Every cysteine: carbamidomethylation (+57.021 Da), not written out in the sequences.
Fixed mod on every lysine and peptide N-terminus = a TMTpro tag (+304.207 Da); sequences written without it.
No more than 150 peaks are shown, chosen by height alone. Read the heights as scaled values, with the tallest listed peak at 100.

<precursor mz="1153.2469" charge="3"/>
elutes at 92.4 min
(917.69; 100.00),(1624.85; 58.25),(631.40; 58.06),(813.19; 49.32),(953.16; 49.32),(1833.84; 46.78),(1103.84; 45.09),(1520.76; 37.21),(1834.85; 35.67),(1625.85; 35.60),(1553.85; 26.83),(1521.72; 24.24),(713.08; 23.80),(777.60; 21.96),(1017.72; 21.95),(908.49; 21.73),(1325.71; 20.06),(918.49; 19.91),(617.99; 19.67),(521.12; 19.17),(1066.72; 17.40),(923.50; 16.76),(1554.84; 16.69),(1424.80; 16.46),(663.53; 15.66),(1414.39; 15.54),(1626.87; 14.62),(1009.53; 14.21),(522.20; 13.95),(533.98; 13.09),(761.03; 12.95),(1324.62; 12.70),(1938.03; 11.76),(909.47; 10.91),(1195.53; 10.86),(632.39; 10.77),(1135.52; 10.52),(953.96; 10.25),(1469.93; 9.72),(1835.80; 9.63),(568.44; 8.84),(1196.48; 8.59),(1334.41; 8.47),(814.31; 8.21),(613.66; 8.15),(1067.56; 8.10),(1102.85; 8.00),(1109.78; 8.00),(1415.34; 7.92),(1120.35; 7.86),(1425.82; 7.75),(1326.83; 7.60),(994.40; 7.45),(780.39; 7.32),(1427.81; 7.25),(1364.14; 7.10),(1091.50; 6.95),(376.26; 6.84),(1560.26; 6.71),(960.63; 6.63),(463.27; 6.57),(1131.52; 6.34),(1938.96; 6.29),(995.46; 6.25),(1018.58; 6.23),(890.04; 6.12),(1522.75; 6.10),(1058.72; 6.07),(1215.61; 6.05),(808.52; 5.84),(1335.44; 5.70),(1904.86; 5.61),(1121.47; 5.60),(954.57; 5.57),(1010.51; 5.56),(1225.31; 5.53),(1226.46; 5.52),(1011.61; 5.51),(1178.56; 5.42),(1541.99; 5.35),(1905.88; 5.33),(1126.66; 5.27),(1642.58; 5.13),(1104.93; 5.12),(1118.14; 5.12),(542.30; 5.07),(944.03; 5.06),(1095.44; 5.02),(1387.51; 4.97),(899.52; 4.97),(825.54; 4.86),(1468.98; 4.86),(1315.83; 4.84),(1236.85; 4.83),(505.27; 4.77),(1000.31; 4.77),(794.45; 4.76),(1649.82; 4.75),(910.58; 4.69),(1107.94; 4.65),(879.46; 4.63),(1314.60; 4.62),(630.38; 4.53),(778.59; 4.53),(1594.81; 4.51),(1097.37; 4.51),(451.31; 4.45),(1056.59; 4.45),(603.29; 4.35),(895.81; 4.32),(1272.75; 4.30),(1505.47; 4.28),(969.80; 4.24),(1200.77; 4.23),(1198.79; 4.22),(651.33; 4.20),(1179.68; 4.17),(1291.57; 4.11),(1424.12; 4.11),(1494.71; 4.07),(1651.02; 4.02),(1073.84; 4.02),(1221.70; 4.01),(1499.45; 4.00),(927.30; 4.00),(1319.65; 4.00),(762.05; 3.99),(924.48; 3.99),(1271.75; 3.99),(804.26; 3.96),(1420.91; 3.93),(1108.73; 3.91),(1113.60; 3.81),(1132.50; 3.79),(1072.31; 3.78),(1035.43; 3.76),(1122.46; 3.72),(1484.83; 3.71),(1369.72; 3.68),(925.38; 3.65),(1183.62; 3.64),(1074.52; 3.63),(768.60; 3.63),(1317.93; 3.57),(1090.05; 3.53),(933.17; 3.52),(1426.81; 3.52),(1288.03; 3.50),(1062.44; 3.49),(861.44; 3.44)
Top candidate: ASPAPPQLCVVEAPSEPVEWTGAEESLFR (confidence 99%)
Modified residues: only the fixed ones; Molecular formula: C148[13C]7H238N36[15N]2O49S; Calculated mass: 3456.7196 Da; Error: -0.2 ppm; Intensity explained: 57%; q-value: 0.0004; From protein: Histone-lysine N-methyltransferase EZH1 (EZH1, Q92800); Protein's organism: Homo sapiens; Order not shown by the fragments: P3-A4, P5-L8, C9-V10, P17-V18, G22-A23, E25-R29
Assignments: y16++ = 917.69; b13 = 1624.85; b4 = 631.40; b13++ = 813.19; y17++ = 953.16; y16 = 1833.84; y13 = 1520.76; y16 isotope = 1834.85; b13 isotope = 1625.85; b12 = 1553.85; y13 isotope = 1521.72; b11++ = 713.08; b12++ = 777.60; y18++ = 1017.72; y8 = 908.49; b10 = 1325.71; b8 = 1066.72; b12 isotope = 1554.84; b11 = 1424.80; b10++ = 663.53; y25++ = 1414.39; y9 = 1009.53; b8++ = 533.98; y13++ = 761.03; y11 = 1324.62; b16 = 1938.03; y8 isotope = 909.47; y10 = 1195.53; b4 isotope = 632.39; b11 isotope = 1425.82; b10 isotope = 1326.83; y6 = 780.39; b1 = 376.26; b2 = 463.27; b16 isotope = 1938.96; y17 = 1904.86; y9 isotope = 1010.51; y10-NH3 = 1178.56; y17 isotope = 1905.88; b3-H2O = 542.30; y14 = 1649.82; y5 = 651.33; y10-NH3 isotope = 1179.68; b14++ = 861.44

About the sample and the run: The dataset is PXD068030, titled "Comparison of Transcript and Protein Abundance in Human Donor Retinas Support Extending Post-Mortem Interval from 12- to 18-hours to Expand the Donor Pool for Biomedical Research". Organism: Homo sapiens. The peptides come from proteins digested with trypsin. MS/MS on Orbitrap Eclipse, fragmentation by CID. The fragment scans are low resolution (about ±0.5 m/z).